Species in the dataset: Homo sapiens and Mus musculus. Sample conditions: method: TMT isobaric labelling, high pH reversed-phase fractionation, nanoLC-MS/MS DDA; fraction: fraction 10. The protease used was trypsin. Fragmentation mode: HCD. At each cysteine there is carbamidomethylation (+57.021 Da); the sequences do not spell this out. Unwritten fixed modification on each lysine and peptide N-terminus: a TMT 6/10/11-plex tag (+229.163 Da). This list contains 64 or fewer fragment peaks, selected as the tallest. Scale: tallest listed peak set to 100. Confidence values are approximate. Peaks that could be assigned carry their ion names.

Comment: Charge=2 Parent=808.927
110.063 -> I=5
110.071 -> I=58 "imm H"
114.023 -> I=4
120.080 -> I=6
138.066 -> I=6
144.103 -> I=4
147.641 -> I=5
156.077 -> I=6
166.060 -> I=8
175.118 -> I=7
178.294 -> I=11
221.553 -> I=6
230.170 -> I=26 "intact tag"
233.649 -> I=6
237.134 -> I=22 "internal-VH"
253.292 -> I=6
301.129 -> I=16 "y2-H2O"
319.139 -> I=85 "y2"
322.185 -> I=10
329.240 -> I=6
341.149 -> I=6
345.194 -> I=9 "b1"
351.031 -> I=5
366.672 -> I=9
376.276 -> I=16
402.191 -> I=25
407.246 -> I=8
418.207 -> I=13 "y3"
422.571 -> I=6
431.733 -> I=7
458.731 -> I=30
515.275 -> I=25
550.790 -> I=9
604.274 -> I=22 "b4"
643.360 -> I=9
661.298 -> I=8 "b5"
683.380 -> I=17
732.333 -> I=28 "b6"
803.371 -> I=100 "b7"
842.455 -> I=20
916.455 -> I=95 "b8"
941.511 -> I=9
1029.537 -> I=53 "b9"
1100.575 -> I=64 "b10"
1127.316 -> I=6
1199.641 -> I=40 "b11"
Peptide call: DGSDGAALLAVVHY
Confidence: 0.99
Bond coverage: 10 of 13; From protein: Calmodulin-regulated spectrin-associated protein 1 (Camsap1, A2AHC3); Position in protein: 246-259; Observed mass: 1615.839 Da; Order not fixed by the main ion series: G2-D4, H13-Y14